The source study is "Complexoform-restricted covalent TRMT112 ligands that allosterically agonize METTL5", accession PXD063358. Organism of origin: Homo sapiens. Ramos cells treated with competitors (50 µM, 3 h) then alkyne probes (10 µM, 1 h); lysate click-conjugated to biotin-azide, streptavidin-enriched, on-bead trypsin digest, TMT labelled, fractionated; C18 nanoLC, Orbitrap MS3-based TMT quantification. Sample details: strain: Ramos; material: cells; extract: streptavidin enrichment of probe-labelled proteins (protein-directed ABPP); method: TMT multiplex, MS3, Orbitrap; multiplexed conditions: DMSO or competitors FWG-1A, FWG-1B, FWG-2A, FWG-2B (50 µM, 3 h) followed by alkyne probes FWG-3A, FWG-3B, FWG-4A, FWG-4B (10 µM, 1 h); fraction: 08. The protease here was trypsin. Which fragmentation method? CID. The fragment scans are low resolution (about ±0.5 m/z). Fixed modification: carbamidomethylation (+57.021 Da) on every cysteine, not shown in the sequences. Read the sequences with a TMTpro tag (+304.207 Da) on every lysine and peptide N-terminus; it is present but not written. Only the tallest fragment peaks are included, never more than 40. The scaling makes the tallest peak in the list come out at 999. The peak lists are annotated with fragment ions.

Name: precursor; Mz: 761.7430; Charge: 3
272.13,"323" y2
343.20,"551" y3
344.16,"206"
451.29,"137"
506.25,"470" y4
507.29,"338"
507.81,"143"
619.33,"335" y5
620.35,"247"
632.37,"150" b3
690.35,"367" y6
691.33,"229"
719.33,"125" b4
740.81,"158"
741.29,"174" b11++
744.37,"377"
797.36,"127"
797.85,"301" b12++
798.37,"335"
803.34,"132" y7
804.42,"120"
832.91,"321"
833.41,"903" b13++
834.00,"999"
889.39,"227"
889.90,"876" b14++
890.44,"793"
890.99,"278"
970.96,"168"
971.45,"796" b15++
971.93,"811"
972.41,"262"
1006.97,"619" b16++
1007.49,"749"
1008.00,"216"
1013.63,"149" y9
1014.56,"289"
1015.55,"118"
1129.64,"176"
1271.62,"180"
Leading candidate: LDVSSDSFDPLLALYAPR
ID confidence: confident
PTMs: only the fixed ones
Theoretical neutral mass: 2282.2119 Da
Explained intensity: 44%
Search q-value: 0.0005
Residues whose order the peaks leave open: L1-V3, S5-D9, P10-L11, P17-R18